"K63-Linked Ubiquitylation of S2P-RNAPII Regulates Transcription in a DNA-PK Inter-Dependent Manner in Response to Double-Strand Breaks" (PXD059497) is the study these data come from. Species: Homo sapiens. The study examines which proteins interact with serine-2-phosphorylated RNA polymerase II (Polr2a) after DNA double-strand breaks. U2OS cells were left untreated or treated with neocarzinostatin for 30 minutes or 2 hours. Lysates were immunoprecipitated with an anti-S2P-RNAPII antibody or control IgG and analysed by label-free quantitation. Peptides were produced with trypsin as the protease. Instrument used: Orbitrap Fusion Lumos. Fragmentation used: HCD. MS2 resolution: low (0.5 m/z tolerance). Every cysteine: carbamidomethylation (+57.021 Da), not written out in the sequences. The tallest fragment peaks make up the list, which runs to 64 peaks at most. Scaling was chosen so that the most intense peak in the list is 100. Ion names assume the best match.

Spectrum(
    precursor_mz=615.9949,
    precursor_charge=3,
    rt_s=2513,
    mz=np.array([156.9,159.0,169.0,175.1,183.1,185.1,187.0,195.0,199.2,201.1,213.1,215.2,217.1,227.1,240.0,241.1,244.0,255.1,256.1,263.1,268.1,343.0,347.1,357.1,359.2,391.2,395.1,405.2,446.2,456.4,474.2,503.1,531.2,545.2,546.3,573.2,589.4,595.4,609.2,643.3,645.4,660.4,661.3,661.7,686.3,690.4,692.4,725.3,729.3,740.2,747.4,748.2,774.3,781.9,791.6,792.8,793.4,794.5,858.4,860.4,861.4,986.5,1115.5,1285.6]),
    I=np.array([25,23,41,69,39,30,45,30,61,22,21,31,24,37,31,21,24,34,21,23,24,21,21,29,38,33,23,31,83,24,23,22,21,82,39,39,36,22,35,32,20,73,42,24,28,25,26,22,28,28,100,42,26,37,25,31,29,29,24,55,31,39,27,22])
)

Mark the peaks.
175.1: y_1 | 359.2: y_3 | 446.2: y_4 | 747.4: y_7 | 860.4: y_8 | 169.0: b_2 | 573.2: b_6 | 858.4: b_9 | 986.5: b_10 | 729.3: y_7-18 | 545.2: y_5 or y_10(2+) | 660.4: b_7 or y_6 | 861.4: y_8+i

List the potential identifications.
APPPPISPTQLSDVSSPR 99%

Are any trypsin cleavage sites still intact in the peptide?
The peptide contains none.

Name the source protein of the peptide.
Ankycorbin (RAI14, Q9P0K7), residues 275 to 292.

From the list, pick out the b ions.
b2, b6, b9 and b10.

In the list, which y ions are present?
y1, y3, y4, y7 and y8.